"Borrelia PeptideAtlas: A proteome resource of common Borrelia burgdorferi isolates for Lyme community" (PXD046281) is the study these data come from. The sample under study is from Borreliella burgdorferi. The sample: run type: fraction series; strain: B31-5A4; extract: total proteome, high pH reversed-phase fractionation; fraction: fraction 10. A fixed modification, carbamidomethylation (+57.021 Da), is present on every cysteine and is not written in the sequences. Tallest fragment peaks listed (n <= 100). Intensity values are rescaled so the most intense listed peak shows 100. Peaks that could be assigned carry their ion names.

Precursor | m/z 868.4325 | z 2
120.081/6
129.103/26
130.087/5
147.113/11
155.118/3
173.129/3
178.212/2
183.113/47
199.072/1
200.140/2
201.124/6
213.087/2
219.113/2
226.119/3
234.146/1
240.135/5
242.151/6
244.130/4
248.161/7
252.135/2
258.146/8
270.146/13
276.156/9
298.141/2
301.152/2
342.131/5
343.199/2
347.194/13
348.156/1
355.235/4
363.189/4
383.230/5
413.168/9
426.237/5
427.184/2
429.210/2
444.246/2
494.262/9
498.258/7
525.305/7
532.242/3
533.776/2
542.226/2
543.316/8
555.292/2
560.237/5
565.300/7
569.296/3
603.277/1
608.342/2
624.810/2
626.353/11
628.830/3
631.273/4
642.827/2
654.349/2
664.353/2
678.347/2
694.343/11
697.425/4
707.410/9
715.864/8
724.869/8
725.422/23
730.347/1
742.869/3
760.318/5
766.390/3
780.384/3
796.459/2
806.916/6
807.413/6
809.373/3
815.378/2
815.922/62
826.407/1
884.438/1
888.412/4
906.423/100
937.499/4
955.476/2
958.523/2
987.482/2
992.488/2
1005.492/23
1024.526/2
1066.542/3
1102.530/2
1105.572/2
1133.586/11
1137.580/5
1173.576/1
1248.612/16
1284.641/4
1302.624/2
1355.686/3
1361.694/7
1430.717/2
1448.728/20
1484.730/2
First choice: unidentified
Measured neutral mass: 1734.850 Da